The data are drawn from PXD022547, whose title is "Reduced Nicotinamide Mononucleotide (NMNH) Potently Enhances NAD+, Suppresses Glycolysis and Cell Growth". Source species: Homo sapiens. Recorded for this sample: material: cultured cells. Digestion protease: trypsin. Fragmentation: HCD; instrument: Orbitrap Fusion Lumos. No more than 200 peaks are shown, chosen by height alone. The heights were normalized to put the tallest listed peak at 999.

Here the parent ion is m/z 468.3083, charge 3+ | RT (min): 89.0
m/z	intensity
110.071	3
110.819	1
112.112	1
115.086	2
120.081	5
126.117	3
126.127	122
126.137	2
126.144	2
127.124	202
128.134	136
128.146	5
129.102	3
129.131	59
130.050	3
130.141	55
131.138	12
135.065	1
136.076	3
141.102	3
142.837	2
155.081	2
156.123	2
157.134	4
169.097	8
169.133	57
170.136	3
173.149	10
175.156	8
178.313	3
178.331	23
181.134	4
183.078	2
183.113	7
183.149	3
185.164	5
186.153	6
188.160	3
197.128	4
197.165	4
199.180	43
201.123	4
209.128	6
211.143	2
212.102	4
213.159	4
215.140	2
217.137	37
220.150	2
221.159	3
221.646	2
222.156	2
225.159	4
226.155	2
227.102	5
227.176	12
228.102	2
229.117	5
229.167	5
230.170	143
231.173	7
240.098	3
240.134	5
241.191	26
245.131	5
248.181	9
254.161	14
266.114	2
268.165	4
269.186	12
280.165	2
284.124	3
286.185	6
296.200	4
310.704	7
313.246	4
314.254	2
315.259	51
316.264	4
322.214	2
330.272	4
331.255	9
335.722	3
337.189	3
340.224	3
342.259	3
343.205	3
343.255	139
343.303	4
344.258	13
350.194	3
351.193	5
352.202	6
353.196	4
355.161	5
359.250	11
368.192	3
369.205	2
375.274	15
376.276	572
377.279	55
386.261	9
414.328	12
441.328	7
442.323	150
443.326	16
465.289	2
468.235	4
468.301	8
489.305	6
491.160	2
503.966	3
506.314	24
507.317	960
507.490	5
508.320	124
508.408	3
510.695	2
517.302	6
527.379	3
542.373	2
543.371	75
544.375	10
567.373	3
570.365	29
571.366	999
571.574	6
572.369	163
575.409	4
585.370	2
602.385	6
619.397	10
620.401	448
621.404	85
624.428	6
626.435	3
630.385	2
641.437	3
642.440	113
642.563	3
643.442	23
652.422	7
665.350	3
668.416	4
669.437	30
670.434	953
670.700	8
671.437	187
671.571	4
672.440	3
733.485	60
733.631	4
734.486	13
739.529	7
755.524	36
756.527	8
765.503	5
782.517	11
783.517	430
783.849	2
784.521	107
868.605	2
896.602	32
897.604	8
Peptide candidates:
1. [+229.1629]-IVEVLLMK[+229.1629] (prob. 0.99)
Modifications: a TMT 6/10/11-plex tag on the N-terminus and a TMT 6/10/11-plex tag on K8
Molecular formula: C60[13C]8H121N11[15N]2O15S
Monoisotopic mass: 1401.9035 Da
Precursor mass error: -0.3 ppm
Matched intensity: 92%
Backbone bonds with an ion: 7 of 7
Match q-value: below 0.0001
Residues whose order the peaks leave open: none
Peak labels:
y1 376.276
y2 507.317
y2++ 254.161
y3 620.401
y3++ 310.704
y4 733.485
b1 343.255
b2 442.323
b3 571.366
b4 670.434
b5 783.517
b6 896.602
y1-NH3 359.250
y2-H2O 489.305
b4-H2O 652.422
b5-H2O 765.503
a1 315.259
a2 414.328
a3 543.371
a4 642.440
a5 755.524
a6 868.605
int(VL-CO) 185.164
int(LL-CO) 199.180
int(VE-CO) 201.123
int(VL) 213.159
int(LM-CO) 217.137
int(LL) 227.176
int(VE) 229.117
int(LM) 245.131
tag ion 230.170
reporter 126.117
reporter 126.127
reporter 127.124
reporter 128.134
reporter 129.131
reporter 130.141
reporter 131.138
tag ion isotope 231.173
a1 isotope 316.264
b1 isotope 344.258
y1 isotope 377.279
b2 isotope 443.326
y2 isotope 508.320
a3 isotope 544.375
b3 isotope 572.369
y3 isotope 621.404
a4 isotope 643.442
b4 isotope 671.437
b4 2nd isotope 672.440
y4 isotope 734.486
a5 isotope 756.527
b5 isotope 784.521
b6 isotope 897.604